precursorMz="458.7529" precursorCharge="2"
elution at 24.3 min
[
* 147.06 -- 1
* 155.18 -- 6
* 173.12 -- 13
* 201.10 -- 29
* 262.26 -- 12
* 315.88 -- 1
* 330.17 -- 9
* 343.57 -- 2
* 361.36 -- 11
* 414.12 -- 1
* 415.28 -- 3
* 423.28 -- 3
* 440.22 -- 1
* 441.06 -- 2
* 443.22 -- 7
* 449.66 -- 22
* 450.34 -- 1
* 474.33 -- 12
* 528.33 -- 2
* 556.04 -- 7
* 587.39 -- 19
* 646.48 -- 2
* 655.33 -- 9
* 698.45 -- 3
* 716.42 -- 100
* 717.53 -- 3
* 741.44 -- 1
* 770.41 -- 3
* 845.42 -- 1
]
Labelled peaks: 173.12 is a2; 201.10 is b2; 262.26 is y2; 330.17 is b3; 361.36 is y3; 415.28 is a4; 423.28 is y7++; 443.22 is b4; 449.66 is precursor-H2O++; 474.33 is y4; 587.39 is y5; 655.33 is b6; 698.45 is y6-H2O; 716.42 is y6; 717.53 is y6 13C; 770.41 is b7
Proposed sequence: AEEILVDK
How sure: 0.99
Alternative assignments: -
Modified residues: none
Chemical formula: C40H69N9O15
Monoisotopic mass: 915.4913 Da
Mass error: -0.1 ppm
Matched intensity: 90%
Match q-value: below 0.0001
Measured neutral mass: 915.491 Da
Order not shown by the fragments: none

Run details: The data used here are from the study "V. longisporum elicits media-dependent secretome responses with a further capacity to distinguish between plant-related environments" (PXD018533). The sample material stems from Verticillium longisporum. Sample conditions: strain: Vl43; material: culture supernatant (exoproteome); medium: simulated xylem medium; time: 4 days in test medium after 4 days pre-culture. The protein sample was treated with trypsin for digestion. Acquisition details: instrument LTQ Orbitrap Velos, fragmentation CID. The fragment scans are low resolution (about ±0.5 m/z).